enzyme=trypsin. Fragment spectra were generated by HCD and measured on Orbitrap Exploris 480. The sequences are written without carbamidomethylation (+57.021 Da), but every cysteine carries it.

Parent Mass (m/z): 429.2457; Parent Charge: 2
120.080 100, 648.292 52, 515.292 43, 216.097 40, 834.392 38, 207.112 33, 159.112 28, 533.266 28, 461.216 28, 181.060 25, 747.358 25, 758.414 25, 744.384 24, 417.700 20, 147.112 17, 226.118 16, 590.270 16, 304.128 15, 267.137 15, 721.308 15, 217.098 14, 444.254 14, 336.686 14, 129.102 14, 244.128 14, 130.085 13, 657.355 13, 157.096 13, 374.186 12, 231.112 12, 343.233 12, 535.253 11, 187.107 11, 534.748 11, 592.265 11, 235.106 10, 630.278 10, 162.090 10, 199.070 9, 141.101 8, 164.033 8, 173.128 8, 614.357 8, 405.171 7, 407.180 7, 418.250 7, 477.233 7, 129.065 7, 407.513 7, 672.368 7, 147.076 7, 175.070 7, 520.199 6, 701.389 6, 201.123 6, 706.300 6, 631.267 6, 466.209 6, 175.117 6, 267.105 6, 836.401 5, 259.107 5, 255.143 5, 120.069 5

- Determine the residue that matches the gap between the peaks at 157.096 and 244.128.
  Difference 87.032, in line with serine (S) (residue mass 87.032).

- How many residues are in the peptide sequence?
  9 residues.

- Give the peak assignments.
  175.117 is y1 | 444.254 is y4 | 515.292 is y5 | 614.357 is y6 | 701.389 is y7 | 758.414 is y8 | 157.096 is b2 | 244.128 is b3 | 255.143 is y2-NH3 | 226.118 is b3-H2O | 129.102 is a2

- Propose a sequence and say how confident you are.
  VGSVAATPR - confident

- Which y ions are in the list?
  y1, y4, y5, y6, y7 and y8.

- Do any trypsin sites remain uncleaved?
  No missed sites.